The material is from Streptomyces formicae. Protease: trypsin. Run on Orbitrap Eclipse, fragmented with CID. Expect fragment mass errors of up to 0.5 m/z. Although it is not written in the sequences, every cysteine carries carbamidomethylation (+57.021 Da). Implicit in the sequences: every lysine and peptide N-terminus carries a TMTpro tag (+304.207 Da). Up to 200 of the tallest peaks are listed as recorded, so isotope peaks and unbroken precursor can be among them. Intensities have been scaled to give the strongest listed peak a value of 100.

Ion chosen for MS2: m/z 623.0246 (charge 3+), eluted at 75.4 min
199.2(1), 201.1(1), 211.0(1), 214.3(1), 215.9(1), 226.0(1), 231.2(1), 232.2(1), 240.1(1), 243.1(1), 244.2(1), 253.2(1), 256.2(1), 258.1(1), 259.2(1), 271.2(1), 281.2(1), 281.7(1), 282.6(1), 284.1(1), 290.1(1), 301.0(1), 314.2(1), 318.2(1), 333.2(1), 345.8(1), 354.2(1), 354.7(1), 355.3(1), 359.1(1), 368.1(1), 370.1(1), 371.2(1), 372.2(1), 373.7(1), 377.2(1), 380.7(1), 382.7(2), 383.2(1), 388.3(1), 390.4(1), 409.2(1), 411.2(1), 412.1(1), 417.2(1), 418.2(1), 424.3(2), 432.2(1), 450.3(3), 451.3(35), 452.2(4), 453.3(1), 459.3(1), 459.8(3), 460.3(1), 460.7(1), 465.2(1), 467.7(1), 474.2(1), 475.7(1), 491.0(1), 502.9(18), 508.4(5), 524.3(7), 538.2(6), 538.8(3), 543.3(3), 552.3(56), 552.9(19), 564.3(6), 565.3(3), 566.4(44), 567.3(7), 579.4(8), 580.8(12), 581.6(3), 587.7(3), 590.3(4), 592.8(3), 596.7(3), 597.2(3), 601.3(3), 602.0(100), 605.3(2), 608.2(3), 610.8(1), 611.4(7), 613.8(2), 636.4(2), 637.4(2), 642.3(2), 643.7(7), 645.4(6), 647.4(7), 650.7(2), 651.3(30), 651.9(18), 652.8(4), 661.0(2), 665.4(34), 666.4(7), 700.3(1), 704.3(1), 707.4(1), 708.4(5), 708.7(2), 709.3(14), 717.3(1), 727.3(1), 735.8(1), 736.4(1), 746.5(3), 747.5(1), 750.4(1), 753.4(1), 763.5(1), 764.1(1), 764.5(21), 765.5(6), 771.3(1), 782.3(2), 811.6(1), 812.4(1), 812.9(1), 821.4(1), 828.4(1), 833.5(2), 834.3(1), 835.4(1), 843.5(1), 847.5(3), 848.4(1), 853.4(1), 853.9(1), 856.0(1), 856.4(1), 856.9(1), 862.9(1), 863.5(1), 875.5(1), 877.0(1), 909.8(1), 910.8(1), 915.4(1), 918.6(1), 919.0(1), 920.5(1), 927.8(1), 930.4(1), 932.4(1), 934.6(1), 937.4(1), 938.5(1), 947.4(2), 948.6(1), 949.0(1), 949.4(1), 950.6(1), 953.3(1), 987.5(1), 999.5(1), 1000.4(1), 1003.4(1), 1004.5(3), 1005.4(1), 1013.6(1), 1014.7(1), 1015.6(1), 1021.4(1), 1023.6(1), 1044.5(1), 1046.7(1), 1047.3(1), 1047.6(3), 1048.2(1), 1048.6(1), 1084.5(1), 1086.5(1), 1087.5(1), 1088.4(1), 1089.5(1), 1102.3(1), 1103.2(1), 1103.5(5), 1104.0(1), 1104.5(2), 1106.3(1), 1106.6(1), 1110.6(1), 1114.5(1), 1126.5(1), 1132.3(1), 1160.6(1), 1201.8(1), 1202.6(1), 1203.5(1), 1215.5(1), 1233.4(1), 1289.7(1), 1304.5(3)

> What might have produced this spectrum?
1) AGDVWNGVVVDK, 0.99

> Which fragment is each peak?
y4++ 382.7; y1 451.3; y1 13C 452.2; b7++ 502.9; b8-H2O++ 543.3; b8++ 552.3; y2 566.4; y2 13C 567.3; b9-H2O++ 592.8; b9++ 602.0; b10++ or y9-H2O++ 651.3; y3 665.4; y3 13C 666.4; y4 764.5; y4 13C 765.5; b7 1004.5; b7 13C 1005.4; b8 1103.5

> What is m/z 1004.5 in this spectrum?
That peak, m/z 1004.5, is b7: the first 7 residues (AGDVWNG), charge 1+.

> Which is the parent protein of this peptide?
DUF7489 domain-containing protein (KY5_0102, A0A291Q0E2), residues 9 to 20.

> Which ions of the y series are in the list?
y1, y2, y3 and y4.

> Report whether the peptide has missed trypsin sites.
Zero missed sites.